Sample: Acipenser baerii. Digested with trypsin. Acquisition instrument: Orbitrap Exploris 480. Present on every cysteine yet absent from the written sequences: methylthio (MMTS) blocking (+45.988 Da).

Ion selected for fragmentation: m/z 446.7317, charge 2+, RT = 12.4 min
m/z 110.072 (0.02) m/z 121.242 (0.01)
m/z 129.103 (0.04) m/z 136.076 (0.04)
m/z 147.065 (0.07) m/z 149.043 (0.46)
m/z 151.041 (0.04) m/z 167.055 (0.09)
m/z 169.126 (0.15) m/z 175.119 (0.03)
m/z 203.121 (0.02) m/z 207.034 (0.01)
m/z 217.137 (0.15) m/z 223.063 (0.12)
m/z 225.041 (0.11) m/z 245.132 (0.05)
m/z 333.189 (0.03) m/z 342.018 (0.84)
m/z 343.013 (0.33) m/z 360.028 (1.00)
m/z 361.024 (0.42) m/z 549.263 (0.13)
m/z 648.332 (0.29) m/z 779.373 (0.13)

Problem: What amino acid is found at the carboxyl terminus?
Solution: R = arginine.

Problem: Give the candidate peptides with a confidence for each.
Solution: IMVSEGTR, near certain

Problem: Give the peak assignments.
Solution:
175.119 y1+
217.137 a2+
245.132 b2+
333.189 y3+
549.263 y5+
648.332 y6+
779.373 y7+

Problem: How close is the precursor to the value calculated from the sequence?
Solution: The error is +0.5 ppm, given a calculated m/z of 446.7315.

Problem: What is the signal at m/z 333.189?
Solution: The signal at m/z 333.189 is annotated y3+: the last 3 residues (GTR), charge 1+.

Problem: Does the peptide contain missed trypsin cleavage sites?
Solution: No missed cleavages.